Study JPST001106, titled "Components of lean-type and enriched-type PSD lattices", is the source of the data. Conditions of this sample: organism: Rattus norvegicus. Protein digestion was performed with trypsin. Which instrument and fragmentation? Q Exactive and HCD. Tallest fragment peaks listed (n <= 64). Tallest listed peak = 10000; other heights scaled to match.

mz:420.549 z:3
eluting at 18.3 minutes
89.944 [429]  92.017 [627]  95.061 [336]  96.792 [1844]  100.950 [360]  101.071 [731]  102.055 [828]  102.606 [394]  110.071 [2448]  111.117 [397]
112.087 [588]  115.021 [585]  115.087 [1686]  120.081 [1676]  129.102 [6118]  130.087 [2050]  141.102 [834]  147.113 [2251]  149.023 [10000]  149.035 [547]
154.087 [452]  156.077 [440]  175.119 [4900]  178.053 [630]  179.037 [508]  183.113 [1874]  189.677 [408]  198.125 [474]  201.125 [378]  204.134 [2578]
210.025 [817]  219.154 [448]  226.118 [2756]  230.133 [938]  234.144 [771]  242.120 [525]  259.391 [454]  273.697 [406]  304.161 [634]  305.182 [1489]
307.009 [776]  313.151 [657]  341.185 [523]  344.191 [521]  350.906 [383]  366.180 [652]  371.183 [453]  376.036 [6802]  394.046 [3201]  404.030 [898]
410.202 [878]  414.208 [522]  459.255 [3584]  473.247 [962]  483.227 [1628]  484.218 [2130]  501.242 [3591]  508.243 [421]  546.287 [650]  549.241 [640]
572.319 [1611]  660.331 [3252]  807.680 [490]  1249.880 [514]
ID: QRESVGGSPQSK, 98%
Molecular formula: C50H86N18O20
Intensity explained: 35%
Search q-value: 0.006
Neutral mass: 1258.625 Da
Order not fixed by the main ion series: Q1-E3, P9-Q10
Fragment matches:
ion	m/z
y1	147.113
y2	234.144
y4	459.255
y4^2	230.133
y5	546.287
y7	660.331
b3	414.208
b4	501.242
y1-H2O	129.102
y1-NH3	130.087
y3-H2O	344.191
b4-H2O	483.227
b4-NH3	484.218
b4-H2O^2	242.120
a1	101.071
a4	473.247
SPQ internal	313.151
imm. E	102.055
imm. R-NH3	112.087